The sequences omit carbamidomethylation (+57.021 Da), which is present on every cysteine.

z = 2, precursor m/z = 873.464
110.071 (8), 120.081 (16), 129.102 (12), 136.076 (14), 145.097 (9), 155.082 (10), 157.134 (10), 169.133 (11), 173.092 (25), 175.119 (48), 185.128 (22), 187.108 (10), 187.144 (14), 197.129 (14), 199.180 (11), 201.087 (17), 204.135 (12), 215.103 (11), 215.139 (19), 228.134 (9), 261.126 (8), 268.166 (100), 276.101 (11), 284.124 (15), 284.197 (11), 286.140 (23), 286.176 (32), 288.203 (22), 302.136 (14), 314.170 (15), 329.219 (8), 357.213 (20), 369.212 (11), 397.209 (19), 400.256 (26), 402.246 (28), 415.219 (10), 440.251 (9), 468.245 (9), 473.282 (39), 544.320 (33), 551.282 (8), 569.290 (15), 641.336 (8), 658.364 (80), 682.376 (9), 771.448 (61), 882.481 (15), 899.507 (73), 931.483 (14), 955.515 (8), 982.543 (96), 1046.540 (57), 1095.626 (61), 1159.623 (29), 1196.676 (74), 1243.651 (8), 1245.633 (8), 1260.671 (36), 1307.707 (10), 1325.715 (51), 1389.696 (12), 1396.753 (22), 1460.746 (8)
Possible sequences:
1. ATLAETLM[Oxidation]QLNAANLR, 0.99
Calculated mass: 1744.9142 Da
Explained intensity: 83%
Backbone bonds with an ion: 14 of 15
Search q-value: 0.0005
Precursor neutral mass: 1744.913 Da
Stretches of unproven order: A1-T2
Ion assignments:
145.097  a2
155.082  b2-H2O
157.134  internal LA-CO
173.092  b2
175.119  y1
185.128  internal LA
187.144  internal TL-CO
197.129  internal TL-H2O
201.087  internal AE
215.139  internal TL
228.134  internal LN
261.126  internal LM[Oxidation]
268.166  b3-H2O
276.101  internal M[Oxidation]Q
284.124  internal AET-H2O
286.176  b3
288.203  y2
302.136  internal AET
314.170  internal LAE
329.219  a4
357.213  b4
402.246  y3
415.219  internal TLAE
468.245  b5-H2O
473.282  y4
544.320  y5
569.290  b6-H2O
641.336  y6-NH3
658.364  y6
682.376  b7-H2O
771.448  y7
882.481  y8-NH3
899.507  y8
982.543  y9-CH4SO
1046.540  y9
1095.626  y10-CH4SO
1159.623  y10
1196.676  y11-CH4SO
1243.651  y11-NH3
1260.671  y11
1325.715  y12-CH4SO
1396.753  y13-CH4SO
1460.746  y13

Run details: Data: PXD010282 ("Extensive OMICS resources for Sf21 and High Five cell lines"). The study's record names Spodoptera frugiperda and Trichoplusia ni. Conditions of this sample: strain: Sf21; material: cells; extract: tryptic peptides, high pH reversed-phase prefractionated; method: MaxQuant Andromeda peak list, HCD FTMS. Digestion protease: trypsin. Multiply charged fragments may be listed at their singly charged m/z, since the data were charge-deconvoluted.